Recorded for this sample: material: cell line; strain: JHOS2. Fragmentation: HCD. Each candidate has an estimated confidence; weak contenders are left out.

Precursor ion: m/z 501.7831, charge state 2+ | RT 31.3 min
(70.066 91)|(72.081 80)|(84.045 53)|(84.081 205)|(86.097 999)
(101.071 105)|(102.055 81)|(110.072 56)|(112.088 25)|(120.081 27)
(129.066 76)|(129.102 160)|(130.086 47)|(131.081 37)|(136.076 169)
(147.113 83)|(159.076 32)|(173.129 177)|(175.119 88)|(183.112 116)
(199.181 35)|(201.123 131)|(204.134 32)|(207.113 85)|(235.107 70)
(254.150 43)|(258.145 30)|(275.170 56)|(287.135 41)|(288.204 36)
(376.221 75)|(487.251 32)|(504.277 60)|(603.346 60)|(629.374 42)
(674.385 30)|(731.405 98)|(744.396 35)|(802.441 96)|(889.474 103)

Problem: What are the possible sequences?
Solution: ISAGAVQTAGK, very strong, 99%

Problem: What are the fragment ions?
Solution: [(86.10, "imm(L/I)"), (84.08, "imm(K-NH3)"), (173.13, "a2"), (129.10, "y1-H2O"), (201.12, "b2"), (183.11, "b2-H2O"), (101.07, "imm(Q)"), (889.47, "y10"), (731.41, "y8"), (802.44, "y9"), (147.11, "y1"), (72.08, "imm(V)"), (129.07, "int(AG)"), (376.22, "y4"), (504.28, "y5"), (603.35, "y6"), (275.17, "y3"), (84.05, "imm(Q-NH3)"), (130.09, "y1-NH3"), (254.15, "b3-H2O"), (287.14, "int(SAGA)"), (131.08, "int(SA-CO)"), (204.13, "y2"), (487.25, "y5-NH3"), (159.08, "int(SA)"), (258.15, "y3-NH3"), (674.39, "y7")]

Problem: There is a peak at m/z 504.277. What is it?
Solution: The peak at m/z 504.277 is assigned to y5, which represents the last 5 residues (QTAGK), charge 1+.

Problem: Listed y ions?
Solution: y1, y2, y3, y4, y5, y6, y7, y8, y9 and y10.